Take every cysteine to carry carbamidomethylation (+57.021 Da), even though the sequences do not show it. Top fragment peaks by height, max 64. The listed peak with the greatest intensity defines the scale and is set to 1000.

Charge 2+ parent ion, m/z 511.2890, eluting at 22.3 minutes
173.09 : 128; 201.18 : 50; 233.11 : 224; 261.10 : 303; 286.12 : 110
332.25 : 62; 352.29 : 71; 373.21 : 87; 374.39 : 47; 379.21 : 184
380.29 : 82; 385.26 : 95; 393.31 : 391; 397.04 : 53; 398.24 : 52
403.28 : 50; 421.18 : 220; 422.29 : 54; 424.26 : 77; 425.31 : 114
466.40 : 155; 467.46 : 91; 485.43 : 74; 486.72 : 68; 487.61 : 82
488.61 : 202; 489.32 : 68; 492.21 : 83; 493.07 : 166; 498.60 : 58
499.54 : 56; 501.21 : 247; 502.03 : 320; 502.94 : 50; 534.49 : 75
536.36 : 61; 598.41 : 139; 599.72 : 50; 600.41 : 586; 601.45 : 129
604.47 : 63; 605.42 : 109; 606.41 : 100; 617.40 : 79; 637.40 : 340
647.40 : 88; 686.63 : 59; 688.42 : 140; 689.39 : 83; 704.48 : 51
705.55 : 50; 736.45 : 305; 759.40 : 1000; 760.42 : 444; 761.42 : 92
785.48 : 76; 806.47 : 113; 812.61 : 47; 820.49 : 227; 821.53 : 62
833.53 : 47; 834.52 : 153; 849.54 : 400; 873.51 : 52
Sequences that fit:
1) TALVNVYNK (prob. 99%)
Modified residues: none
Calculated mass: 1020.5604 Da
Precursor mass error: +3.0 ppm
Bonds covered: 5 of 8
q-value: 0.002
Source protein: Chaperonin GroEL (groEL, P28598)
Residues: 415-423
Protein's organism: Bacillus subtilis
Ions assigned:
  173.09 b(2)
  261.10 y(2)
  286.12 b(3)
  385.26 b(4)
  424.26 y(3)
  425.31 y(7)^2
  502.03 p-18^2
  598.41 b(6)
  637.40 y(5)
  736.45 y(6)
  849.54 y(7)

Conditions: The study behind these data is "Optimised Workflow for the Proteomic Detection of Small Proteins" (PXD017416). Sample origin: Bacillus subtilis subsp. subtilis str. 168. The sample: strain: 168 trp+; material: cells (intracellular proteins); extract: Lys-C digest; method: LTQ Orbitrap Elite, CID. Peptide fragmentation: CID. Fragments were measured at unit resolution, so match them within 0.5 m/z.